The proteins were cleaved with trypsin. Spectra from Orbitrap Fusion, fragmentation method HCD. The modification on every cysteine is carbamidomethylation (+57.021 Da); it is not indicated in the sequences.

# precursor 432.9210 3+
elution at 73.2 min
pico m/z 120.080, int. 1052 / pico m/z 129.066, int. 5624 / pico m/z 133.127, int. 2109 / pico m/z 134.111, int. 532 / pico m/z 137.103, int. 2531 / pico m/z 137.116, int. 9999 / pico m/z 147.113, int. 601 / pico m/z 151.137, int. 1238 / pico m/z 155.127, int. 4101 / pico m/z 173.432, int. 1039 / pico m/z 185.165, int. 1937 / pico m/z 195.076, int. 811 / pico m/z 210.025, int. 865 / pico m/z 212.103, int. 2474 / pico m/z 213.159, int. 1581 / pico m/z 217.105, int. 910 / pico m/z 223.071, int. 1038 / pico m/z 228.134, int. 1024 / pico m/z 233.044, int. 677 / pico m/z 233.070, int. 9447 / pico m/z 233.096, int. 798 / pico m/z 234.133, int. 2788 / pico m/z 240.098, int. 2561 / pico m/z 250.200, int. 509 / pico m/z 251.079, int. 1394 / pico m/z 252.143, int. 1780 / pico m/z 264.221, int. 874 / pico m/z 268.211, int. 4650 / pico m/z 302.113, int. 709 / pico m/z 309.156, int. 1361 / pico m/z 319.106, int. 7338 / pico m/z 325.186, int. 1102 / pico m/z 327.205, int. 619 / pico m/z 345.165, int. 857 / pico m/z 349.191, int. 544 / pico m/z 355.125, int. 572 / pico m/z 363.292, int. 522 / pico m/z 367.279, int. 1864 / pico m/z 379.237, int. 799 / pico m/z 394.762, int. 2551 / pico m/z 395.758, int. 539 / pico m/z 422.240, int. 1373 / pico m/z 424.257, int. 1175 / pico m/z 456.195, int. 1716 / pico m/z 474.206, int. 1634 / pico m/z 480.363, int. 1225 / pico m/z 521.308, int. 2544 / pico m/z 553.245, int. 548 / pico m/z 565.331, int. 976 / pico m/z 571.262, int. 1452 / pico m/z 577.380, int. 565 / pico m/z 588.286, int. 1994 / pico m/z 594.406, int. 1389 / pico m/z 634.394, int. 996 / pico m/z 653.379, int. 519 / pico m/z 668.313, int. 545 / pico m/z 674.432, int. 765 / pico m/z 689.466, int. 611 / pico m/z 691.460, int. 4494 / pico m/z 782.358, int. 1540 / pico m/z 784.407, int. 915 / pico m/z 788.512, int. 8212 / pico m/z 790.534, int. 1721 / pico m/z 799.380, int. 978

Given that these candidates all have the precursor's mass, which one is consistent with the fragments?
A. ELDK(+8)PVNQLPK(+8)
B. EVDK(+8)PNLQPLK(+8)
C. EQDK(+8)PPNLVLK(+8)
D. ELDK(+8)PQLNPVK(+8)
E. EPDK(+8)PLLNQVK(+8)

Answer: C (EQDK(+8)PPNLVLK(+8)). Totals of matched b and y ions: 1 for A, 2 for B, 8 for C, 1 for D and 1 for E.

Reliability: 0.99
Assigned peaks:
| m/z | ion |
|---|---|
| 137.116 | y1-H2O |
| 155.127 | y1 |
| 240.098 | b2-H2O |
| 250.200 | y2-H2O |
| 268.211 | y2 |
| 309.156 | int. PPN |
| 325.186 | int. PNL |
| 327.205 | int. NLV |
| 355.125 | b3-H2O |
| 367.279 | y3 |
| 394.762 | y7++ |
| 422.240 | int. PPNL |
| 424.257 | int. PNLV |
| 480.363 | y4 |
| 521.308 | int. PPNLV |
| 577.380 | y5-NH3 |
| 588.286 | b5-H2O |
| 594.406 | y5 |
| 634.394 | int. PPNLVL |
| 674.432 | y6-NH3 |
| 691.460 | y6 |
| 788.512 | y7 |
| 799.380 | b7-H2O |